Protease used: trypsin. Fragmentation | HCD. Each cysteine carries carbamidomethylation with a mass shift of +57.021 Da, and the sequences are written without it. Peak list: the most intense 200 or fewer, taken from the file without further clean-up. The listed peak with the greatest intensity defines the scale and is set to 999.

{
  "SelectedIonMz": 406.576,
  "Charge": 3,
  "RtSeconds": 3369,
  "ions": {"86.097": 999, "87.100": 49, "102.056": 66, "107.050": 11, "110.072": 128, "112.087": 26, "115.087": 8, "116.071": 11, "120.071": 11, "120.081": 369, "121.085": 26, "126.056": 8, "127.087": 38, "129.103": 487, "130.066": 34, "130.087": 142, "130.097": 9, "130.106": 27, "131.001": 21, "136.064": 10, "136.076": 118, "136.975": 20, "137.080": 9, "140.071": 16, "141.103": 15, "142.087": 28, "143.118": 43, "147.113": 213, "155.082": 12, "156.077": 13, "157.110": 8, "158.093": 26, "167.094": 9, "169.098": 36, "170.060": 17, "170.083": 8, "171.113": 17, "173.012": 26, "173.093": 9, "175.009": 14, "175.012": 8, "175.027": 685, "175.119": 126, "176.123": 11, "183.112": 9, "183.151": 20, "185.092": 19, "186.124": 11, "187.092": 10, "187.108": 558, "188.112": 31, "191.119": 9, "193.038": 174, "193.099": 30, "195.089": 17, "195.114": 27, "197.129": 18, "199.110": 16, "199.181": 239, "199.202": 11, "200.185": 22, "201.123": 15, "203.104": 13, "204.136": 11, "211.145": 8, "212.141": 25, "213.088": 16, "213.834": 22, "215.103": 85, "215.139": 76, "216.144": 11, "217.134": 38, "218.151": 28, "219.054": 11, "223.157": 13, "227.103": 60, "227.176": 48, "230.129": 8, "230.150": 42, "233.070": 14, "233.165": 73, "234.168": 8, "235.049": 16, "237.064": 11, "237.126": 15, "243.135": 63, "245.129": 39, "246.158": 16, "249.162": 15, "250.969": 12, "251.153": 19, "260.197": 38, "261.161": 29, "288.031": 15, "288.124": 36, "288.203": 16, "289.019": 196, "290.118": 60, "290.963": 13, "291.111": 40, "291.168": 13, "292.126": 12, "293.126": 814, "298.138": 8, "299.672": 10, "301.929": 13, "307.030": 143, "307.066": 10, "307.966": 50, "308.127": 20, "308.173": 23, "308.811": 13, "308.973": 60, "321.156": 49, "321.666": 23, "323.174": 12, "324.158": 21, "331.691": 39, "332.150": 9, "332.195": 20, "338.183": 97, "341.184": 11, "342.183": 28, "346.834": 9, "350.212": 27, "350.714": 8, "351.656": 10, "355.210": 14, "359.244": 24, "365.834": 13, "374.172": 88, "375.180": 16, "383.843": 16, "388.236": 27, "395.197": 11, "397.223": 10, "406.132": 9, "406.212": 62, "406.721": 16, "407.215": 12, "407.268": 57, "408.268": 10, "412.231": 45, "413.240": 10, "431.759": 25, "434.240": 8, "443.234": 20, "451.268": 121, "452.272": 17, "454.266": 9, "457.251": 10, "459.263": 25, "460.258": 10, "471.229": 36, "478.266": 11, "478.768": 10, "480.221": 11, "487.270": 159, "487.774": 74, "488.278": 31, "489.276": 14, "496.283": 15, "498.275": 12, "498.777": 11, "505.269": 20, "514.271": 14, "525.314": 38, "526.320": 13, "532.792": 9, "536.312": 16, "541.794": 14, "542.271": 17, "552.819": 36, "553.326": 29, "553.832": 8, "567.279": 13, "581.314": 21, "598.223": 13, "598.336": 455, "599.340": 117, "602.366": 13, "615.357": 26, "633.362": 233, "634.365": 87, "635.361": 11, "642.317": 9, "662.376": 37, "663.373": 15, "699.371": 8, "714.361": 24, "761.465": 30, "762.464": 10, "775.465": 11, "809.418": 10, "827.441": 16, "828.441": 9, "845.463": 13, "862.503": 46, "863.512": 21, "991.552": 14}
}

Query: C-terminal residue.
K (lysine).

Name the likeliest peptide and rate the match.
* LLETKPEFLK, very high, 99%

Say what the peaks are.
86.10: Imm-L/I; 87.10: Imm-L/I M+1; 102.06: Imm-E; 120.08: Imm-F; 121.09: Imm-F M+1; 129.10: y(1)-H2O; 130.09: y(1)-NH3; 147.11: y(1); 199.18: a(2); 200.19: a(2) M+1; 204.14: y(3)^2; 227.18: b(2); 260.20: y(2); 374.17: int(PEF); 397.22: b(7)-H2O^2; 431.76: y(7)^2; 487.27: y(8)-H2O^2; 487.77: y(8)-H2O^2 M+1; 488.28: y(8)-H2O^2 M+2; 496.28: y(8)^2; 536.31: y(4); 552.82: y(9)^2; 615.36: y(5)-H2O; 633.36: y(5); 634.37: y(5) M+1; 761.47: y(6); 762.46: y(6) M+1; 862.50: y(7); 863.51: y(7) M+1; 991.55: y(8)
Likely interfering peptide: FPPEASGYLHIGHAK, charge 4, m/z 406.71; its peaks: 218.15: y(2); 245.13: b(2); 342.18: b(3); 355.21: y(3); 412.23: y(4); 525.31: y(5); 662.38: y(6)